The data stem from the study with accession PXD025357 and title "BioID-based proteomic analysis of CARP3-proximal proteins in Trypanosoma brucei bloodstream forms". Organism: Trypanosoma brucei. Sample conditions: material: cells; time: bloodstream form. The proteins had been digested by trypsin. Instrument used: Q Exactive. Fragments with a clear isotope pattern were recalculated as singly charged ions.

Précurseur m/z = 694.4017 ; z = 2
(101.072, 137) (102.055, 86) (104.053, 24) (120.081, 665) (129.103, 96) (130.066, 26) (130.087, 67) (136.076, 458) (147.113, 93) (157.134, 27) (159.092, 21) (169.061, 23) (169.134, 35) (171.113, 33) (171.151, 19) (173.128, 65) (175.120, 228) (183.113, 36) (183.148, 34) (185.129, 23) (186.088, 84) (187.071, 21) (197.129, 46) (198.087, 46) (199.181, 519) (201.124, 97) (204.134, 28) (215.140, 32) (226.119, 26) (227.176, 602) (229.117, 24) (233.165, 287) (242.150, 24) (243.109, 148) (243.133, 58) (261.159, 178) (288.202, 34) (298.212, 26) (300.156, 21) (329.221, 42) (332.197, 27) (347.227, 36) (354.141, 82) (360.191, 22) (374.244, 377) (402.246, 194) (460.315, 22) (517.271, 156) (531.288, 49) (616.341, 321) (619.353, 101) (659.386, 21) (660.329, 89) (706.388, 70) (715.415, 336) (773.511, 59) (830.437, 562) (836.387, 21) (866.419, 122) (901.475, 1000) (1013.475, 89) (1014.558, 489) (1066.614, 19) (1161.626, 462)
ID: LLFLADVVDNIR
Confidence in the match: high
Modifications: none; Molecular formula: C64H106N16O18; Precursor error: +1.3 ppm; Intensity explained: 70%; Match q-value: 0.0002; Taxon: Trypanosoma brucei; Stretches of unproven order: none
Identified fragments: imm(F) at 120.081; internal LA-CO at 157.134; y_1 at 175.120; internal LA at 185.129; internal AD at 187.071; a_2 at 199.181; b_2 at 227.176; internal LF-CO at 233.165; internal LF at 261.159; y_2 at 288.202; internal LAD at 300.156; internal FLA at 332.197; b_3 at 374.244; y_3 at 402.246; y_4 at 517.271; y_5 at 616.341; y_6 at 715.415; y_7 at 830.437; y_8 at 901.475; y_9 at 1014.558; y_10 at 1161.626